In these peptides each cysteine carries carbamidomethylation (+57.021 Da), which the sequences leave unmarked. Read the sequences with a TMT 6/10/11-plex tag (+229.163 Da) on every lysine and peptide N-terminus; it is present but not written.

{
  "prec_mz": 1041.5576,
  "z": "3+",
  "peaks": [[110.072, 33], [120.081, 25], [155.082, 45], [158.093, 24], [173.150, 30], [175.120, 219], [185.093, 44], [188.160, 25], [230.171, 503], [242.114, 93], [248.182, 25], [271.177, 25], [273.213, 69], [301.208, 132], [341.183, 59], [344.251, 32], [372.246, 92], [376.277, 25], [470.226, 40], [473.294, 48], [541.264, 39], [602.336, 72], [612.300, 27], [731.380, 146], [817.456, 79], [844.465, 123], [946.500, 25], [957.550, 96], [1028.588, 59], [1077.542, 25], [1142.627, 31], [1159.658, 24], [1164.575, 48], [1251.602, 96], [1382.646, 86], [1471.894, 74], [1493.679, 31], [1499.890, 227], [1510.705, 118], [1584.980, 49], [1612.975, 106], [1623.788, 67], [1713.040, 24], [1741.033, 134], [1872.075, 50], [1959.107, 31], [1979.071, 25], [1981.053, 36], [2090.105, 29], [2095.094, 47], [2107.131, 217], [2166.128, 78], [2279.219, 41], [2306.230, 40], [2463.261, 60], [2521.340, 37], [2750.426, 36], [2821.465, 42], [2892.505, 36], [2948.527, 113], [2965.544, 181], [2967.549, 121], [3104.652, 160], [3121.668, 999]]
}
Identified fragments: y1 at 175.120; y7 at 817.456; y8 at 946.500; y9 at 1077.542; y10 at 1164.575; y11 at 1251.602; y12 at 1382.646; y13 at 1510.705; y14 at 1623.788; y15 at 1981.053; y16 at 2095.094; y17 at 2166.128; y18 at 2279.219; b1 at 301.208; b2 at 372.246; b3 at 473.294; b4 at 602.336; b5 at 731.380; b6 at 844.465; b7 at 957.550; b8 at 1028.588; b9 at 1142.627; b10 at 1499.890; b11 at 1612.975; b12 at 1741.033; b13 at 1872.075; b14 at 1959.107; b17 at 2306.230; y1-NH3 at 158.093; y2-NH3 at 271.177; y13-NH3 at 1493.679; a1 at 273.213; a2 at 344.251; a10 at 1471.894; a11 at 1584.980; a12 at 1713.040; intact tag at 230.171
Best candidate: AATEELLANKIQMSSMESQNSLLR
Est. probability: 99%
Mods: only the fixed ones
Molecular formula: C126[13C]8H230N34[15N]2O44S2
Monoisotopic mass: 3121.6517 Da
Share of listed intensity explained: 55%
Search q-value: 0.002
Source protein: TATA element modulatory factor (TMF1, P82094)
Location: 816-839
Organism: Homo sapiens
Observed mass: 3121.651 Da
Residues whose order the peaks leave open: S18-L23

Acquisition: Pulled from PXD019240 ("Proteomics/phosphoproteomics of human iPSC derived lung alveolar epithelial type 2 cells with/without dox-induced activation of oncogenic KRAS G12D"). Sample: Homo sapiens. Sample details: strain: iPSC line with NKX2-1 GFP and SFTPC tdTomato reporters; material: iPSC-derived alveolar epithelial type 2 cells; genotype: doxycycline-inducible KRAS G12D in AAVS1; extract: whole proteome; tmt mix: doxycycline vs vehicle. Cleaved with trypsin. The measurements were made on Q Exactive HF-X. The peak lists were processed by MaxQuant, which moves fragments of known charge to their 1+ m/z.